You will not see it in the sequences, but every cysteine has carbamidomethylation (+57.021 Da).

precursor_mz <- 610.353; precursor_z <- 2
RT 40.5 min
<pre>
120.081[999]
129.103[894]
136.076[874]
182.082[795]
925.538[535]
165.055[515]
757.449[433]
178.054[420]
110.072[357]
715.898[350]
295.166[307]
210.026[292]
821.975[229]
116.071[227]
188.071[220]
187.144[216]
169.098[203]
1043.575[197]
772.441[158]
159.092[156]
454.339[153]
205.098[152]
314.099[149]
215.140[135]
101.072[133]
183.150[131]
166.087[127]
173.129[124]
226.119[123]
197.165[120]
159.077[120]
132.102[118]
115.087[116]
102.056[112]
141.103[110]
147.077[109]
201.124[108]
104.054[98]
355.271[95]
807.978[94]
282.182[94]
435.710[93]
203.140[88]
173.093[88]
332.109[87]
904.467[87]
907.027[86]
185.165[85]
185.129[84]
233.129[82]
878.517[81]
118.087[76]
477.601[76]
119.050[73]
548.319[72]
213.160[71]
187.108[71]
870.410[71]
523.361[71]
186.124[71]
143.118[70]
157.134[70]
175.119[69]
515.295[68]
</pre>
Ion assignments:
182.082: y1+ +Y
295.166: y2+ +L
355.271: b3+ +KLL
454.339: b4+ +V
757.449: b7+ +TSD
925.538: b9+ +PA
282.182: PAL internal
136.076: imm. Y
Top hit: KLLVTSDPALY
Probability: 0.99
Alternatives: none in contention
Calculated monoisotopic mass: 1218.6860 Da; Measured neutral mass: 1218.691 Da; Residues whose order the peaks leave open: K1-L3, T5-D7, P8-A9

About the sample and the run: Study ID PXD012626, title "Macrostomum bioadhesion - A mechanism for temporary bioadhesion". The sample was obtained from Macrostomum lignano. Conditions of this sample: strain: DV1; material: tail tissue; extract: deglycosylated. Digestion enzyme: Lys-N. The spectra come from Q Exactive, and fragmentation was by HCD.